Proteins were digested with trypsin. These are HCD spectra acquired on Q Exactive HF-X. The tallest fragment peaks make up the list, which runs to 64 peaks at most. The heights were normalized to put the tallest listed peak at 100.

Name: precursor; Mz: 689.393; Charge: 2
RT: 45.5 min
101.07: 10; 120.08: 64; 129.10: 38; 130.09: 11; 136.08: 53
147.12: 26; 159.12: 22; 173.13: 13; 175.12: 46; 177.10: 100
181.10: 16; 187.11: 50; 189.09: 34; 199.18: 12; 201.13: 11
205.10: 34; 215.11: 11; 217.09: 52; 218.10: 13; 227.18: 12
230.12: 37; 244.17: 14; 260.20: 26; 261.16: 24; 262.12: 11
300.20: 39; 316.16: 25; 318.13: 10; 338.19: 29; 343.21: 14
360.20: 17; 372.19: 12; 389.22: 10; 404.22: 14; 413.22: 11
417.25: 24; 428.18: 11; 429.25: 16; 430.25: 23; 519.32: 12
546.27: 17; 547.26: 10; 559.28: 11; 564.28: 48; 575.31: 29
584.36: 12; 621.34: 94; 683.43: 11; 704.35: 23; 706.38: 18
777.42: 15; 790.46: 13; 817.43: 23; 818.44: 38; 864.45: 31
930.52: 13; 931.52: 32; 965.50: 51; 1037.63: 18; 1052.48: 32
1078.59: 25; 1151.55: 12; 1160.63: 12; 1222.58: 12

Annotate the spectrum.
175.12 is y1 +R | 706.38 is y6 | 777.42 is y7 +A | 864.45 is y8 +S | 965.50 is y9 +T | 1078.59 is y10 +L | 187.11 is b2 +SV | 300.20 is b3 +I | 159.12 is a2

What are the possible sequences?
SVILTSATLTTDR - 0.99
Likely interfering peptide: SETQLLEWQNK, 2+, precursor 688.36. Ions: 147.12 is y1 | 217.09 is b2 | 261.16 is y2 | 318.13 is b3 | 389.22 is y3 | 559.28 is b5 | 575.31 is y4 | 704.35 is y5 | 817.43 is y6 | 930.52 is y7